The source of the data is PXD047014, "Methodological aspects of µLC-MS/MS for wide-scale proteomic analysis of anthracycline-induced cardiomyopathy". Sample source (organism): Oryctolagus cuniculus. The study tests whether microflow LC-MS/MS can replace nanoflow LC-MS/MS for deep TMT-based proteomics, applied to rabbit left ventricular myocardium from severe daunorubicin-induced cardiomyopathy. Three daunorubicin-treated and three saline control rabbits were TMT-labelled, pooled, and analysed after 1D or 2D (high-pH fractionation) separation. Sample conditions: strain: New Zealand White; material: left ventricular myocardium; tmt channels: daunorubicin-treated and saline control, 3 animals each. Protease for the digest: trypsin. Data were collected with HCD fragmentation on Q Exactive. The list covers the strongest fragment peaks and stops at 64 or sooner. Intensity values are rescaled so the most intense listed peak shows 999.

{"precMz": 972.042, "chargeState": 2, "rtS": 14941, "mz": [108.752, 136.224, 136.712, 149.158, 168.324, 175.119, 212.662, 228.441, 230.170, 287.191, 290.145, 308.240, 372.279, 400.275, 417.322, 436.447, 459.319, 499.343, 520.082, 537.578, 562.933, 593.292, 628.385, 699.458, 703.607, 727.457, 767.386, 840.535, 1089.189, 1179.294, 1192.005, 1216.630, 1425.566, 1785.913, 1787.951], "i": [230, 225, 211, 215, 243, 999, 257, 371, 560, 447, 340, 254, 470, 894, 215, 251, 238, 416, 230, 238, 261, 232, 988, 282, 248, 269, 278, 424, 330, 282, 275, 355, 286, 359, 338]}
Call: [TMT6plex]-GLVEVIIQNLSEEDR 99%
PTMs: a TMT 6/10/11-plex tag on the N-terminus; Calculated monoisotopic mass: 1942.0574 Da; Explained intensity: 49%; Cleavages seen: 8 of 14; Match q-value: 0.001; Source protein: Myomesin-3 (MYOM3, G1SRL1); Location: 1048-1062; Precursor neutral mass: 1942.069 Da
Annotated peaks: 175.119 -> y1; 290.145 -> y2; 287.191 -> b1; 400.275 -> b2; 499.343 -> b3; 628.385 -> b4; 727.457 -> b5; 840.535 -> b6; 372.279 -> a2; 699.458 -> a5; 230.170 -> cleaved tag